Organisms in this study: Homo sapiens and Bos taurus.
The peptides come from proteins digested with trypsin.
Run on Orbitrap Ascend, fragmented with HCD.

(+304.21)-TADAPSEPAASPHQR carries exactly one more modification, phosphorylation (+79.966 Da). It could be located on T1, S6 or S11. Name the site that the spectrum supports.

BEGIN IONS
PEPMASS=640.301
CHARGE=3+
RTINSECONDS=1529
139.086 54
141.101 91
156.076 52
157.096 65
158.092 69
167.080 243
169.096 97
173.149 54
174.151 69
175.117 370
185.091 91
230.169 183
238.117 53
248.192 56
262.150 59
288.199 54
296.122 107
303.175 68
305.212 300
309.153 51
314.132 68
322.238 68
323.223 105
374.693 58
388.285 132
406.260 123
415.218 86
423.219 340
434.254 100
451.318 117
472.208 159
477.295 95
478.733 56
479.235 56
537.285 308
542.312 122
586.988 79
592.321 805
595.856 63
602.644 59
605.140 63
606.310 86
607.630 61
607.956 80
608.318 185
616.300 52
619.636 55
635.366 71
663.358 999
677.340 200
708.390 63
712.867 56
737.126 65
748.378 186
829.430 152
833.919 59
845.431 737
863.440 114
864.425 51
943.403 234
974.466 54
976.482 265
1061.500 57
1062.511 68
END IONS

The evidence from y8^2+ at 472.208, y8 at 943.403 and b7 at 976.482 fits S11 and not S6. b3 at 592.321, b4 at 663.358 and b7 at 976.482 will fit S11 but will not fit T1. site: S11 | peptide: (+304.21)-TADAPSEPAAS(+79.97)PHQR.

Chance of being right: 99%
Fragment matches: 663.358 = b4 | 592.321 = b3 | 845.431 = y8-98 | 175.117 = y1 | 423.219 = y8-98^2+ | 537.285 = y4 | 305.212 = tag ion | 976.482 = b7 | 167.080 = int PS-18 | 943.403 = y8 | 677.340 = y6-98 | 748.378 = y7-98 | 472.208 = y8^2+ | 829.430 = b6-18 | 406.260 = b1 | 296.122 = int PSE-18 | 169.096 = int AP | 477.295 = b2 | 185.091 = int PS | 141.101 = int AP-28 | 606.310 = y5-98 | 635.366 = a4 | 158.092 = y1-17 | 314.132 = int PSE | 303.175 = y2 | 1062.511 = y10-98 iso1 | 157.096 = int PS-28 | 374.693 = y7-98^2+ | 1061.500 = y10-98 | 974.466 = y9-98